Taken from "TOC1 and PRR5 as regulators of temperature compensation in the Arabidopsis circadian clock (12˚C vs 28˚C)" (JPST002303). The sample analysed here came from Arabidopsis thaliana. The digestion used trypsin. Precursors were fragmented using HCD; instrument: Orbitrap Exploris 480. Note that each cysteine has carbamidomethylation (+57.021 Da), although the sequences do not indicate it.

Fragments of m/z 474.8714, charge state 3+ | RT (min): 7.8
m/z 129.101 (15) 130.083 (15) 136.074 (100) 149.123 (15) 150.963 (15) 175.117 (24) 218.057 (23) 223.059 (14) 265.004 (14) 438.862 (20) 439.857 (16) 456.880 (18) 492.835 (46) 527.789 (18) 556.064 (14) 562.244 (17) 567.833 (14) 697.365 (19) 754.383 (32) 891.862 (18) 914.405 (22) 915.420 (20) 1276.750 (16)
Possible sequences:
- GCYQCGGSGHLAR - probable
Formula: C56H87N21O19S2
Matched intensity: 38%
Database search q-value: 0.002
Measured neutral mass: 1421.592 Da
Stretches of unproven order: G1-C2, Y3-C5, G7-A12
Peak annotations: y_1 175.12, y_7 697.37, y_8 754.38, b_2 218.06, Y immonium 136.07